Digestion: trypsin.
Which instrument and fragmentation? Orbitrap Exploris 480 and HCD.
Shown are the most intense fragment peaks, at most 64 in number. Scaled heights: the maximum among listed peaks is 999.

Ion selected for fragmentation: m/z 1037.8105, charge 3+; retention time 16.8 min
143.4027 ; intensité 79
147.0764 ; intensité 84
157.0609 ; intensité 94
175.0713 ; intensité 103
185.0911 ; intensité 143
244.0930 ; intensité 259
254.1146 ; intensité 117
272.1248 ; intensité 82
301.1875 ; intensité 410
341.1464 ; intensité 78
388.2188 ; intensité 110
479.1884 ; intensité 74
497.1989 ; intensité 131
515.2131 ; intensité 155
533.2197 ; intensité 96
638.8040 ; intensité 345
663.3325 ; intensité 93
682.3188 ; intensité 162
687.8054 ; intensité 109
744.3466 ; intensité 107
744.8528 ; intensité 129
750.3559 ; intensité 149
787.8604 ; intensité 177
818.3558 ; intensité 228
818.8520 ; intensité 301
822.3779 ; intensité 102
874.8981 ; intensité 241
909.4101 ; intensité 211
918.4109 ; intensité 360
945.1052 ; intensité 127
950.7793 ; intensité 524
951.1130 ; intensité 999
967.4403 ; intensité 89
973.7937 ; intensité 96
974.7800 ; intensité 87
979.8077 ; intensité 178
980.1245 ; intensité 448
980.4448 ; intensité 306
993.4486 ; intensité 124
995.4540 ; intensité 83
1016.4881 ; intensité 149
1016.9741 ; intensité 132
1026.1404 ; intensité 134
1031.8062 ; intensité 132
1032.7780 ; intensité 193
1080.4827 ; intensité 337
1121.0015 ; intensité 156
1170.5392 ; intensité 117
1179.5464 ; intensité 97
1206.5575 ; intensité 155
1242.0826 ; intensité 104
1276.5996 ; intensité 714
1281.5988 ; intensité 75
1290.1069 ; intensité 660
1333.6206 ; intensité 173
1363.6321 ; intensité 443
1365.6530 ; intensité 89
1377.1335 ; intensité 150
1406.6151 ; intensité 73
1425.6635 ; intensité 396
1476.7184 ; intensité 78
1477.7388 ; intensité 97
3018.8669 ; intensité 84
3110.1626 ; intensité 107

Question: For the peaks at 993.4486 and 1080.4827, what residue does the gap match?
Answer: The gap comes to 87.0341. The residue that fits is serine (S), residue mass 87.0320.

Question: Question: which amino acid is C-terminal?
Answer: The residue is lysine (K).

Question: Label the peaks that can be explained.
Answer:
147.0764  a2
157.0609  b2-H2O
175.0713  b2
185.0911  SP internal
244.0930  b3-H2O
254.1146  SSP-H2O internal
272.1248  SSP internal
301.1875  y3
341.1464  b4-H2O
388.2188  y4
515.2131  b6-H2O
533.2197  b6
638.8040  y13^2
663.3325  y7
682.3188  y14^2
750.3559  y8
787.8604  y16-NH3^2
818.3558  b17^2
818.8520  b17^2 iso1
874.8981  b18^2
909.4101  b19-H2O^2
918.4109  b19^2
950.7793  y29^3
951.1130  y29^3 iso1
967.4403  b11-H2O
993.4486  y10
995.4540  y20^2
1031.8062  p-H2O^3
1080.4827  y11
1121.0015  y22^2
1170.5392  y23^2
1179.5464  y12
1276.5996  y13
1281.5988  y26-NH3^2
1290.1069  y26^2
1333.6206  y27^2
1363.6321  y14
1377.1335  y28^2
1425.6635  y29^2
1476.7184  y15

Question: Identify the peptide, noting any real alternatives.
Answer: {"SSSPSSPAAVNHHSSSDISPVSNESTSSSPGK": "99%"}